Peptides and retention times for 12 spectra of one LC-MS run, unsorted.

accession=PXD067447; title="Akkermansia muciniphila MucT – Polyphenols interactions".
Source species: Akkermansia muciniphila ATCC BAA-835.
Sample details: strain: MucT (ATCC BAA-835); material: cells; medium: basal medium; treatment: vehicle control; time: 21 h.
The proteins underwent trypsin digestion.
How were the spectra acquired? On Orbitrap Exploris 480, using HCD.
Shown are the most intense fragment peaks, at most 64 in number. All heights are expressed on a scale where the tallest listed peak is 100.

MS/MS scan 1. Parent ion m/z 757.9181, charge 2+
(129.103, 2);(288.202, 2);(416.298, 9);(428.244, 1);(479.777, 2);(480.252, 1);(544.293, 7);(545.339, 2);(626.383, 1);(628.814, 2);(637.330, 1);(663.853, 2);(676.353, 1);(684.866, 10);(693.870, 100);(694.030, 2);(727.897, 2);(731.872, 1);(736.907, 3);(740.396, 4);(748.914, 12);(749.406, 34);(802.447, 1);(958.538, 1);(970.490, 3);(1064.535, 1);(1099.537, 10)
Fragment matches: 416.30 is y3 +LRK; 545.34 is y4 +E; 802.45 is y6 +QE; 958.54 is y7 +R; 479.78 is y7(2+); 544.29 is y8(2+) +E; 637.33 is y10(2+) +GE; 693.87 is y11(2+) +L; 428.24 is b4; 970.49 is b8; 1099.54 is b9 +E; 684.87 is b11(2+) +LR; 129.10 is y1-H2O; 628.81 is y10-NH3(2+); 676.35 is b11-NH3(2+); 748.91 is p-H2O(2+); 749.41 is p-NH3(2+)
Proposed sequence: KLGEERQEELRK
Confidence in the match: 99%
tR = 7.8 min

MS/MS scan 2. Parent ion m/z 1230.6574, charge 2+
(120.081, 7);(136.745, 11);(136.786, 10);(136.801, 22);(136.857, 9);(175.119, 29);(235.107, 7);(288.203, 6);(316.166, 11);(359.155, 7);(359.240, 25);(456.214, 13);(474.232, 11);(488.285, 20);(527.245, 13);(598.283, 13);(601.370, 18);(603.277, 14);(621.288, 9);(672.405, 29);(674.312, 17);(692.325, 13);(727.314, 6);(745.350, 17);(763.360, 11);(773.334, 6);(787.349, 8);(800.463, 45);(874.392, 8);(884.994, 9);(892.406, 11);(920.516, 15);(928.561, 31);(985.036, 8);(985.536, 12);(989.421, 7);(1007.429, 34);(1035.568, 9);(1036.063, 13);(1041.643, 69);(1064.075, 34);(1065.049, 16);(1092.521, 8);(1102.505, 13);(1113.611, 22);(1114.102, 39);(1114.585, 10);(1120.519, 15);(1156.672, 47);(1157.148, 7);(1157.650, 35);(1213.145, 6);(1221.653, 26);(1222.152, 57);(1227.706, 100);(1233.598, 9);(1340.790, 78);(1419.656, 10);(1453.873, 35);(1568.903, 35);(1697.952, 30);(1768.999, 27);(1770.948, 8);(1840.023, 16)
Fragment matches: 175.12 is y1 +R; 288.20 is y2 +I; 359.24 is y3 +A; 488.29 is y4 +E; 601.37 is y5 +L; 672.41 is y6 +A; 800.46 is y7 +Q; 928.56 is y8 +K; 1041.64 is y9 +L; 1156.67 is y10 +D; 1227.71 is y11 +A; 1340.79 is y12 +I; 1453.87 is y13 +I; 1568.90 is y14 +D; 1697.95 is y15 +E; 1769.00 is y16 +A; 884.99 is y16(2+); 1840.02 is y17 +A; 920.52 is y17(2+); 985.04 is y18(2+) +E; 1035.57 is y19(2+) +T; 1064.08 is y20(2+) +G; 1113.61 is y21(2+) +V; 235.11 is b2 +FS; 621.29 is b6; 692.33 is b7 +A; 763.36 is b8 +A; 892.41 is b9 +E; 1007.43 is b10 +D; 1120.52 is b11 +I; 1233.60 is b12 +I; 1419.66 is b14 +AD; 316.17 is b3-H2O; 474.23 is b5-H2O; 603.28 is b6-H2O; 674.31 is b7-H2O; 745.35 is b8-H2O; 874.39 is b9-H2O; 989.42 is b10-H2O; 1102.51 is b11-H2O; 1092.52 is a11; 1221.65 is p-H2O(2+); 1222.15 is p-NH3(2+); 359.16 is internal-GTEA; 120.08 is imm(F); 985.54 is y18(2+) isotope; 1036.06 is y19(2+) isotope
Proposed sequence: FSVGTEAAEDIIADLKQALEAIR
Confidence in the match: 99%
tR = 56.7 min

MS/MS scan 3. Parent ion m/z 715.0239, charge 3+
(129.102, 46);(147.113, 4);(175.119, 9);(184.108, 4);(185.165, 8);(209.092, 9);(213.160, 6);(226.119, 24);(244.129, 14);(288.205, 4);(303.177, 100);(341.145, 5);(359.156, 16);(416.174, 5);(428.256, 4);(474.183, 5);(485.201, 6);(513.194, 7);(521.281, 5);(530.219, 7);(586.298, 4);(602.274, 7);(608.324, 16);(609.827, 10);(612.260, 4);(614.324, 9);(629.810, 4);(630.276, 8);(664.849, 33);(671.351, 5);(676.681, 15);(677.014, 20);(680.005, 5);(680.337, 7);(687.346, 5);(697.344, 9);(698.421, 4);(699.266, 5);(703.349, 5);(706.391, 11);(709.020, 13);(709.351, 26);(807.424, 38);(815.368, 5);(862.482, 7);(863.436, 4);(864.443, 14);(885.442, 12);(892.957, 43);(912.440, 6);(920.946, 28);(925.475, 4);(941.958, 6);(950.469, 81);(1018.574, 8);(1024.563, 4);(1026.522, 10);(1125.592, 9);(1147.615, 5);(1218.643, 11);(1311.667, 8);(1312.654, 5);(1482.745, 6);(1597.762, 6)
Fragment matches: 175.12 is y1 +R; 303.18 is y2 +Q; 586.30 is y5 +PAD; 687.35 is y6 +T; 885.44 is y8 +PT; 521.28 is y9(2+) +R; 614.32 is y11(2+) +SV; 664.85 is y12(2+) +T; 807.42 is y14(2+) +WV; 864.44 is y15(2+) +N; 892.96 is y16(2+) +G; 950.47 is y17(2+) +D; 676.68 is y18(3+) +K; 244.13 is b2 +DK; 359.16 is b3 +D; 416.17 is b4 +G; 530.22 is b5 +N; 815.37 is b7 +WV; 629.81 is b11(2+); 863.44 is b16(2+); 920.95 is b17(2+) +D; 1311.67 is y12-NH3; 941.96 is y17-NH3(2+); 226.12 is b2-H2O; 341.15 is b3-H2O; 513.19 is b5-NH3; 699.27 is b6-NH3; 912.44 is b17-NH3(2+); 709.02 is p-H2O(3+); 709.35 is p-NH3(3+); 677.01 is y18(3+) isotope
Proposed sequence: DKDGNWVTSVRPTTPADQR
Confidence in the match: 99%
tR = 20.2 min

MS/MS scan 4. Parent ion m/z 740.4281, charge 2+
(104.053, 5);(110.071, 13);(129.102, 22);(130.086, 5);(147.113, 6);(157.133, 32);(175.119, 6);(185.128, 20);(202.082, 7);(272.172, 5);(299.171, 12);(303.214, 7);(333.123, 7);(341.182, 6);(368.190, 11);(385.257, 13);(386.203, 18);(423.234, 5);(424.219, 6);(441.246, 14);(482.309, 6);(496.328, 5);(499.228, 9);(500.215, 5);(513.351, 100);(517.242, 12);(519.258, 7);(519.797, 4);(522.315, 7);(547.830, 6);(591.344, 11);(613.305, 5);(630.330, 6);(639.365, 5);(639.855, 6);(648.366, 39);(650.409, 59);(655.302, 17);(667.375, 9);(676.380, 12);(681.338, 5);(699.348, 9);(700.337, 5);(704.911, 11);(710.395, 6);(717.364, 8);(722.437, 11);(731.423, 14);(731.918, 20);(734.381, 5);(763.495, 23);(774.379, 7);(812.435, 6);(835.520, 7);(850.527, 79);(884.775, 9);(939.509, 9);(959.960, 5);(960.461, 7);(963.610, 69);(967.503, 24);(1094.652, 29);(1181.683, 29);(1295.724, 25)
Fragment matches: 147.11 is y1 +K; 303.21 is y2 +R; 513.35 is y4 +PL; 650.41 is y5 +H; 763.50 is y6 +L; 850.53 is y7 +S; 963.61 is y8 +L; 482.31 is y8(2+); 1094.65 is y9 +M; 547.83 is y9(2+); 1181.68 is y10 +S; 591.34 is y10(2+); 1295.72 is y11 +N; 648.37 is y11(2+); 704.91 is y12(2+) +L; 185.13 is b2 +AL; 299.17 is b3 +N; 386.20 is b4 +S; 517.24 is b5 +M; 630.33 is b6 +L; 717.36 is b7 +S; 967.50 is b9 +LH; 667.38 is b12(2+) +PLR; 129.10 is y1-H2O; 130.09 is y1-NH3; 496.33 is y4-NH3; 639.37 is y11-H2O(2+); 639.86 is y11-NH3(2+); 368.19 is b4-H2O; 500.22 is b5-NH3; 613.31 is b6-NH3; 699.35 is b7-H2O; 700.34 is b7-NH3; 812.44 is b8-H2O; 157.13 is a2; 939.51 is a9; 731.42 is p-H2O(2+); 731.92 is p-NH3(2+); 202.08 is internal-NS; 333.12 is internal-NSM; 104.05 is imm(M); 110.07 is imm(H)
Proposed sequence: ALNSMLSLHPLRK
Confidence in the match: 99%
tR = 25.0 min

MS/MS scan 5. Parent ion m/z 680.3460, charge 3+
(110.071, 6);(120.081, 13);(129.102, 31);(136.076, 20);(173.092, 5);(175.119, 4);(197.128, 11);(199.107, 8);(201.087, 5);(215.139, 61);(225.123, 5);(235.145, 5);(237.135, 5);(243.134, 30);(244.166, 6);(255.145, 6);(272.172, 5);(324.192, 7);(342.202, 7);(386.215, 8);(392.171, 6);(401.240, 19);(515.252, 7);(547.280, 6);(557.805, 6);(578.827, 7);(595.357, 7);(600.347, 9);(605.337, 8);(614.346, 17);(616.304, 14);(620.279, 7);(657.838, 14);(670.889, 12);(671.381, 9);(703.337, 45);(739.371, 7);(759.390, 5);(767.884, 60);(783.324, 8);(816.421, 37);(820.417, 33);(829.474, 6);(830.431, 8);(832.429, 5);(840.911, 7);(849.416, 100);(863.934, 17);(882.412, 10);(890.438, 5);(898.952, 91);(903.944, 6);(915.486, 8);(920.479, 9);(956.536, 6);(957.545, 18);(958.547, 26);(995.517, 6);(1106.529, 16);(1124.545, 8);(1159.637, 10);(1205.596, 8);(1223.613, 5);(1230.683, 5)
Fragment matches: 175.12 is y1 +R; 272.17 is y2 +P; 386.22 is y3 +N; 515.25 is y4 +E; 616.30 is y5 +T; 703.34 is y6 +S; 816.42 is y7 +L; 915.49 is y8 +V; 657.84 is y11(2+) +RNE; 739.37 is y12(2+) +Y; 767.88 is y13(2+) +G; 849.42 is y14(2+) +Y; 898.95 is y15(2+) +V; 243.13 is b2 +EI; 342.20 is b3 +V; 1124.55 is b9; 1223.61 is b10 +V; 255.15 is y2-NH3; 890.44 is y15-NH3(2+); 225.12 is b2-H2O; 324.19 is b3-H2O; 1106.53 is b9-H2O; 1205.60 is b10-H2O; 215.14 is a2; 401.24 is internal-VLST; 136.08 is imm(Y)
Proposed sequence: EIVYGYRNEVLSTENPR
Confidence in the match: 99%
tR = 24.3 min

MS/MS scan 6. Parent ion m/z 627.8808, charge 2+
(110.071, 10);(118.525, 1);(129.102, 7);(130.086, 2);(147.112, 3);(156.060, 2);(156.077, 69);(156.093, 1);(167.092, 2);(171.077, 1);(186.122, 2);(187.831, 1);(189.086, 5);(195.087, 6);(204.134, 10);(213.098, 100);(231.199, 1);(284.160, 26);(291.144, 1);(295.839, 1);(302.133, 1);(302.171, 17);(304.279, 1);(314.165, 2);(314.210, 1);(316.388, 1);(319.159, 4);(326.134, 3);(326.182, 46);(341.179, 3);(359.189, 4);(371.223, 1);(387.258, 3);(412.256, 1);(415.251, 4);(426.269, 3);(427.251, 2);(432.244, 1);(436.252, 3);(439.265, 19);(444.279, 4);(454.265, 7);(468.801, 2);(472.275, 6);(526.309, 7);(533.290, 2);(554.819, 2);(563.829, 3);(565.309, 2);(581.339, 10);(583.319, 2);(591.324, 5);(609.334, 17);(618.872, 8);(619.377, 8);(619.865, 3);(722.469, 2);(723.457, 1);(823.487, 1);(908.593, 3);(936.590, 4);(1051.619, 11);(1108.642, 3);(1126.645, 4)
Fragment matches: 147.11 is y1 +K; 204.13 is y2 +G; 319.16 is y3 +D; 432.24 is y4 +L; 533.29 is y5 +T; 1126.65 is y11; 563.83 is y11(2+); 186.12 is b2 +KG; 722.47 is b7; 412.26 is b8(2+) +T; 936.59 is b9 +L; 468.80 is b9(2+); 1051.62 is b10 +D; 526.31 is b10(2+); 1108.64 is b11 +G; 554.82 is b11(2+); 129.10 is y1-H2O; 130.09 is y1-NH3; 302.13 is y3-NH3; 908.59 is a9; 618.87 is p-H2O(2+); 619.38 is p-H2O(2+) isotope
Proposed sequence: KGIRGPITLDGK
Confidence in the match: 99%
tR = 14.8 min

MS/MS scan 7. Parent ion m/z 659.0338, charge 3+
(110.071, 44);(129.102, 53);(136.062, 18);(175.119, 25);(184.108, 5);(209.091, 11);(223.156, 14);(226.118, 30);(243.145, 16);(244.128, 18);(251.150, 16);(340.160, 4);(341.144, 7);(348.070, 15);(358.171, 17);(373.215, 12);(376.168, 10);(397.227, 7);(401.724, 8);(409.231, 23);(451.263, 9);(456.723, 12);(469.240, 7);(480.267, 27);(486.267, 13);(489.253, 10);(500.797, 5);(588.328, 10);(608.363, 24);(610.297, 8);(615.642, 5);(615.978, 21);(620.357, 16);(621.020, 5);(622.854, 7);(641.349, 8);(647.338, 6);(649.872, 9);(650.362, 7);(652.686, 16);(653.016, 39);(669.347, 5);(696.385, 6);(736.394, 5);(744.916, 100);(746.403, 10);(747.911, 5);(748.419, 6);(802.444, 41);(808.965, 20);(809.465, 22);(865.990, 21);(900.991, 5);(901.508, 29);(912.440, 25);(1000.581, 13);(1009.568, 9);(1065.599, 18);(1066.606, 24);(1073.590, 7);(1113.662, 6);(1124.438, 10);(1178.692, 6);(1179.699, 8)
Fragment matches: 175.12 is y1 +R; 409.23 is y3 +PH; 480.27 is y4 +A; 608.36 is y5 +K; 373.22 is y6(2+) +H; 802.44 is y7 +G; 401.72 is y7(2+); 901.51 is y8 +V; 451.26 is y8(2+); 1000.58 is y9 +V; 500.80 is y9(2+); 1113.66 is y10 +L; 622.85 is y11(2+) +M; 696.39 is y12(2+) +F; 744.92 is y13(2+) +P; 808.97 is y14(2+) +K; 865.99 is y15(2+) +N; 620.36 is y16(3+) +K; 244.13 is b2 +DK; 358.17 is b3 +N; 486.27 is b4 +K; 1073.59 is b9; 747.91 is b13(2+); 736.39 is y13-NH3(2+); 226.12 is b2-H2O; 340.16 is b3-H2O; 341.14 is b3-NH3; 469.24 is b4-NH3; 653.02 is p-NH3(3+); 243.15 is internal-KN; 376.17 is internal-PFM; 489.25 is internal-PFML; 110.07 is imm(H); 748.42 is b13(2+) isotope; 809.47 is y14(2+) isotope
Proposed sequence: DKNKPFMLVVGHKAPHR with an M+1 precursor
Confidence in the match: 90%
tR = 13.7 min

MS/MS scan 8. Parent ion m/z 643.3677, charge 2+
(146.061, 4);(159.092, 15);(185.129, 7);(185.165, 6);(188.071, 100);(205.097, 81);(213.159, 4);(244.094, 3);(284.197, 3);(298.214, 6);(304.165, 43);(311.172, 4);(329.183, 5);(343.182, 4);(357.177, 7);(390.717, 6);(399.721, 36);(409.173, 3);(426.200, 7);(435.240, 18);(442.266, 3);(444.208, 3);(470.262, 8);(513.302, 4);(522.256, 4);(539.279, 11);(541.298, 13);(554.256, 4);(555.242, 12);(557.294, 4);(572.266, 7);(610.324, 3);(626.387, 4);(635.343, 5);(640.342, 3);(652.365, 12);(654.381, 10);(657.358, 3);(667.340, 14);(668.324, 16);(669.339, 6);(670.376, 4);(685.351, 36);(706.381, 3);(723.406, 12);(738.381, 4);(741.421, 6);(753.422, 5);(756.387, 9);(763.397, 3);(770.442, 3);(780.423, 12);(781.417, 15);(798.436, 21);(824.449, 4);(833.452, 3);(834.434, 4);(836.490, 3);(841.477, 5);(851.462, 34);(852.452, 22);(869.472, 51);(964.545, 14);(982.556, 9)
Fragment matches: 205.10 is y1 +W; 304.17 is y2 +V; 329.18 is b3 +QSI; 572.27 is b6 +GGE; 685.35 is b7 +L; 798.44 is b8 +L; 869.47 is b9 +A; 982.56 is b10 +L; 311.17 is b3-H2O; 426.20 is b5-NH3; 554.26 is b6-H2O; 555.24 is b6-NH3; 667.34 is b7-H2O; 668.32 is b7-NH3; 780.42 is b8-H2O; 851.46 is b9-H2O; 852.45 is b9-NH3; 964.55 is b10-H2O; 657.36 is a7; 770.44 is a8; 841.48 is a9; 185.13 is internal-LA; 185.17 is internal-LV-CO; 213.16 is internal-LV; 244.09 is internal-GGE; 284.20 is internal-ALV; 298.21 is internal-LLA; 357.18 is internal-IGGE; 159.09 is imm(W)
Proposed sequence: QSIGGELLALVW
Confidence in the match: 90%
tR = 56.9 min

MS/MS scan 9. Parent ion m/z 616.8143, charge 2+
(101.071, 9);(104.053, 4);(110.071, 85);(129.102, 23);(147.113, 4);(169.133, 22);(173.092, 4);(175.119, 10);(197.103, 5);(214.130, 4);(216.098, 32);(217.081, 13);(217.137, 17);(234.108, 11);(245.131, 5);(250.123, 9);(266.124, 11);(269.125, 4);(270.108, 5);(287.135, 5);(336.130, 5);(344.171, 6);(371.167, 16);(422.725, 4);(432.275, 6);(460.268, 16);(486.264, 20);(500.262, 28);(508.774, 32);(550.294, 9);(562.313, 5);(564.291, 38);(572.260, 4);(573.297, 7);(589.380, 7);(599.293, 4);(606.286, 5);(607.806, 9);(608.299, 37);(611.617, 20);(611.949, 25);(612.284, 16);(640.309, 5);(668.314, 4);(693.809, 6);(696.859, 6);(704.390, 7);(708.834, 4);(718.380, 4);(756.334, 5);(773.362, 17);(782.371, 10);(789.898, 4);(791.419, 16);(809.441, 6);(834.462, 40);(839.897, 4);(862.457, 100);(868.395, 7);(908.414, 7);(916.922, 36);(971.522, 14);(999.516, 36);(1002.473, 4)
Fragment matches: 234.11 is y2 +QS; 371.17 is y3 +H; 773.36 is y7; 214.13 is b2 +GR; 460.27 is b4 +FV; 704.39 is b6 +PF; 791.42 is b7 +S; 862.46 is b8 +A; 999.52 is b9 +H; 500.26 is b9(2+); 564.29 is b10(2+) +Q; 216.10 is y2-H2O; 217.08 is y2-NH3; 756.33 is y7-NH3; 1002.47 is y9-NH3; 197.10 is b2-NH3; 344.17 is b3-NH3; 422.73 is b8-H2O(2+); 432.28 is a4; 834.46 is a8; 971.52 is a9; 607.81 is p-H2O(2+); 608.30 is p-NH3(2+); 266.12 is internal-HQ; 668.31 is internal-PFSAHQ; 101.07 is imm(Q); 110.07 is imm(H)
Proposed sequence: GRFVPFSAHQS
Confidence in the match: 99%
tR = 18.4 min

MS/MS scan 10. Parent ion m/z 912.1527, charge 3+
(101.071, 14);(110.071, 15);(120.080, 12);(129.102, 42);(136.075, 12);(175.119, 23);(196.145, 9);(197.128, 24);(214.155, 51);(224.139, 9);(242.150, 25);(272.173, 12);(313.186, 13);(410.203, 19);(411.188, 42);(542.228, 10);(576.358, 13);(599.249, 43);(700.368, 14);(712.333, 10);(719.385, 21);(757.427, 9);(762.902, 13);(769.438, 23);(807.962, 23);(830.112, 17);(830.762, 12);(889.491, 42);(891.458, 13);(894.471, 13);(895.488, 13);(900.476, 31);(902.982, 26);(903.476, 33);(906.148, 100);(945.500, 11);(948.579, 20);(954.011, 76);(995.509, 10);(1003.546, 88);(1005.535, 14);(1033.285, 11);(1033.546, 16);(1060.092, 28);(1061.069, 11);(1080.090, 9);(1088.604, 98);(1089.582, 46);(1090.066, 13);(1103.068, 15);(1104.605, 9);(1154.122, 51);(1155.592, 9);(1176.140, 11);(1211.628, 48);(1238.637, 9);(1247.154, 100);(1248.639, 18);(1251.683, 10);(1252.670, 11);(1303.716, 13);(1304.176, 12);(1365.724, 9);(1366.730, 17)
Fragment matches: 175.12 is y1 +R; 576.36 is y10(2+); 757.43 is y13(2+) +QYA; 807.96 is y14(2+) +T; 889.49 is y15(2+) +Y; 954.01 is y16(2+) +E; 1003.55 is y17(2+) +V; 1060.09 is y18(2+) +L; 1088.60 is y19(2+) +G; 1154.12 is y20(2+) +M; 1211.63 is y21(2+) +D; 1247.15 is y22(2+) +A; 1303.72 is y23(2+) +L; 242.15 is b2 +QL; 313.19 is b3 +A; 945.50 is y16-NH3(2+); 1080.09 is y19-NH3(2+); 1238.64 is y22-NH3(2+); 224.14 is b2-H2O; 410.20 is b4-H2O; 411.19 is b4-NH3; 542.23 is b5-NH3; 599.25 is b6-NH3; 712.33 is b7-NH3; 101.07 is a1; 214.16 is a2; 906.15 is p-H2O(3+); 197.13 is internal-PV; 136.08 is imm(Y)
Proposed sequence: QLADMGLVEYTQYAPVKLTPQGRR
Confidence in the match: 99%
tR = 33.3 min

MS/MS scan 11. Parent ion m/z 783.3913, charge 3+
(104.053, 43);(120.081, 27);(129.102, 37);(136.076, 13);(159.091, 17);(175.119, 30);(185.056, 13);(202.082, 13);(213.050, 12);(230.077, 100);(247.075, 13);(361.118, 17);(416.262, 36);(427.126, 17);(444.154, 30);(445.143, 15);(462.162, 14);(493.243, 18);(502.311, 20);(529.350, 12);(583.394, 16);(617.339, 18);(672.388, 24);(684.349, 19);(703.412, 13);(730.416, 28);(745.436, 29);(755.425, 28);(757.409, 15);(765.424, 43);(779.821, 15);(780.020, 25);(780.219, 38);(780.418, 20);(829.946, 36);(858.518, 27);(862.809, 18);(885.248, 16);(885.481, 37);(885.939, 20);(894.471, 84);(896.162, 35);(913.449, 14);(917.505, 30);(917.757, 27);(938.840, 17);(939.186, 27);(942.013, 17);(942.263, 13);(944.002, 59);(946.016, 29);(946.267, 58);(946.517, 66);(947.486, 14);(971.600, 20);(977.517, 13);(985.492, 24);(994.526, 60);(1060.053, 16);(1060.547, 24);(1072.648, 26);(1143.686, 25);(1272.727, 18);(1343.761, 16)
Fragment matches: 175.12 is y1 +R; 502.31 is y4 +AQK; 617.34 is y5 +D; 745.44 is y6 +K; 858.52 is y7 +I; 971.60 is y8 +L; 1072.65 is y9 +T; 1143.69 is y10 +A; 1272.73 is y11 +E; 1343.76 is y12 +A; 672.39 is y12(2+); 765.42 is y13(2+) +W; 829.95 is y14(2+) +E; 894.47 is y15(2+) +E; 944.00 is y16(2+) +V; 994.53 is y17(2+) +T; 1060.05 is y18(2+) +M; 230.08 is b2 +DN; 361.12 is b3 +M; 462.16 is b4 +T; 213.05 is b2-NH3; 444.15 is b4-H2O; 445.14 is b4-NH3; 202.08 is a2; 104.05 is imm(M); 159.09 is imm(W); 1060.55 is y18(2+) isotope
Proposed sequence: DNMTVEEWAEATLIKDAQKR
Confidence in the match: 99%
tR = 40.4 min

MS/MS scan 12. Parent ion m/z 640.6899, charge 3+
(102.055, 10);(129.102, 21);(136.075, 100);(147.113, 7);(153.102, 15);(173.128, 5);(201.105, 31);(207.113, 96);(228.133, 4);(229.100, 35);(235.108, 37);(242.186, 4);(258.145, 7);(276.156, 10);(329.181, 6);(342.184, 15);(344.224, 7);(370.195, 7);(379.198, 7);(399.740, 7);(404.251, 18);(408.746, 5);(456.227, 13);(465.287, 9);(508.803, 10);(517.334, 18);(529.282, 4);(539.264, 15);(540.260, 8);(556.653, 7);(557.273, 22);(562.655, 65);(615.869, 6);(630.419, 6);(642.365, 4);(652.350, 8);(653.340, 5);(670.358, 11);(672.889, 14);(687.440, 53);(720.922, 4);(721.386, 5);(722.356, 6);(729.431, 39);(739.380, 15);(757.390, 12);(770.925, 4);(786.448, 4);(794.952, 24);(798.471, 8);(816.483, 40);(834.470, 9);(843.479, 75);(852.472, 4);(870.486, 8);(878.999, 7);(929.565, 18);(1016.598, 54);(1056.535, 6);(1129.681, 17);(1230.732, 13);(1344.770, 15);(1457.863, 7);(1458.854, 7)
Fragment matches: 147.11 is y1 +K; 276.16 is y2 +E; 404.25 is y3 +K; 517.33 is y4 +L; 630.42 is y5 +L; 687.44 is y6 +G; 344.22 is y6(2+); 816.48 is y7 +E; 408.75 is y7(2+); 929.57 is y8 +L; 465.29 is y8(2+); 1016.60 is y9 +S; 508.80 is y9(2+); 1129.68 is y10 +L; 1230.73 is y11 +T; 615.87 is y11(2+); 1344.77 is y12 +N; 672.89 is y12(2+); 1457.86 is y13 +L; 729.43 is y13(2+); 794.95 is y14(2+) +M; 843.48 is y15(2+) +P; 562.66 is y15(3+); 879.00 is y16(2+) +A; 235.11 is b2 +YA; 129.10 is y1-H2O; 258.15 is y2-H2O; 798.47 is y7-H2O; 399.74 is y7-H2O(2+); 720.92 is y13-NH3(2+); 834.47 is y15-H2O(2+); 870.49 is y16-NH3(2+); 207.11 is a2; 201.11 is internal-PM-CO; 228.13 is internal-LN; 229.10 is internal-PM; 242.19 is internal-LK; 329.18 is internal-LNT; 342.18 is internal-PML; 456.23 is internal-PMLN; 557.27 is internal-PMLNT; 670.36 is internal-PMLNTL; 102.06 is imm(E); 136.08 is imm(Y); 1458.85 is y13 isotope
Proposed sequence: YAPMLNTLSLEGLLKEK
Confidence in the match: 99%
tR = 41.7 min